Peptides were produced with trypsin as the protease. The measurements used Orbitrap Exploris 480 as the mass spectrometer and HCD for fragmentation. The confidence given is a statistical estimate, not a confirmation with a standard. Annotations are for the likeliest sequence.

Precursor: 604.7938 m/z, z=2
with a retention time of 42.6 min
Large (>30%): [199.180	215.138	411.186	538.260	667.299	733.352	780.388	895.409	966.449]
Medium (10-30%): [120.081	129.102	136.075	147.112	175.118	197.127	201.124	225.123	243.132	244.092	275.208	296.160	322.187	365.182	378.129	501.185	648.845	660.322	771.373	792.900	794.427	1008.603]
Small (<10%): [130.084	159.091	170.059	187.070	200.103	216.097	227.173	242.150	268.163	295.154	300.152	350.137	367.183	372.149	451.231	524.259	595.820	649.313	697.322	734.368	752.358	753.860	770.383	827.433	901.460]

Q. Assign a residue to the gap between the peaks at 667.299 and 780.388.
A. Gap: 113.089 | Match: leucine or isoleucine (L/I) | Residue mass: 113.084

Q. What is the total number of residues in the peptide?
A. It has 10 residues.

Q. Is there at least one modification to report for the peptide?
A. No, none to report.

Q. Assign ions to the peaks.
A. 175.118 y1, 322.187 y2, 451.231 y3, 538.260 y4, 667.299 y5, 780.388 y6, 895.409 y7, 966.449 y8, 243.132 b2, 225.123 b2-H2O, 296.160 b3-H2O, 411.186 b4-H2O, 215.138 a2, 187.070 internal AD, 300.152 internal LAD, 120.081 F immonium

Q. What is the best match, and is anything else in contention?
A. {"ELADLESEFR": 0.99}